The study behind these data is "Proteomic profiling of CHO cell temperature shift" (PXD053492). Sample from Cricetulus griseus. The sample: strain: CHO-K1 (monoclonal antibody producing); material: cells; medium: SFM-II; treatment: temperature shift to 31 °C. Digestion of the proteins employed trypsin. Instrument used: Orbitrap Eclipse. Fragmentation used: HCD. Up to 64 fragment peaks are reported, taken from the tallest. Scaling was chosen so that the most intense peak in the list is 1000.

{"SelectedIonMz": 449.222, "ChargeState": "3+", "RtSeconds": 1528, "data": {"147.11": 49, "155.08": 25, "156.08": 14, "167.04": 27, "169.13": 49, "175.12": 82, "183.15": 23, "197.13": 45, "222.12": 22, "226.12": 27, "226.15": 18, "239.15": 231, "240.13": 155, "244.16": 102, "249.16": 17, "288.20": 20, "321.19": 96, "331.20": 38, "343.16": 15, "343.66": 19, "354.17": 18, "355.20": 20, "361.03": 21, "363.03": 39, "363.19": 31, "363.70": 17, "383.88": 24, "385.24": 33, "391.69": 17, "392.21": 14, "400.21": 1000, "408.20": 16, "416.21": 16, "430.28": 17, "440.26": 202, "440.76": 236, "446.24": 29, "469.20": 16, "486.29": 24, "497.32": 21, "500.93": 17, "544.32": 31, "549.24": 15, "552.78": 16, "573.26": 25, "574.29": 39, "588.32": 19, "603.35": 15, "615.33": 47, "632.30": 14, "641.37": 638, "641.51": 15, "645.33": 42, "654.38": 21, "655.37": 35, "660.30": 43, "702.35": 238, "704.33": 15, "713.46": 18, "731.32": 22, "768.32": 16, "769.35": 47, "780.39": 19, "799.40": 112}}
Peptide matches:
1) ERETGSAELEPK (90%)
Modified residues: none | Chemical formula: C55H92N16O23 | Theoretical neutral mass: 1344.6521 Da | Bond coverage: 7 of 11 | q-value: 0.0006 | Order not fixed by the main ion series: E1-R2, E3-G5, L9-E10
Peaks accounted for: y_1 = 147.11, y_2 = 244.16, y_4 = 486.29, y_5 = 615.33, y_10+++ = 354.17, b_5 = 573.26, b_6 = 660.30, b_7 = 731.32, y_2-H2O = 226.15, y_3-H2O = 355.20
Further peaks fit a co-eluting peptide: VPGAQDGVR/2 at m/z 449.74, with y_1 = 175.12, b_2 = 197.13, y_4 = 446.24, y_5 = 574.29, y_6 = 645.33, y_7 = 702.35, y_8 = 799.40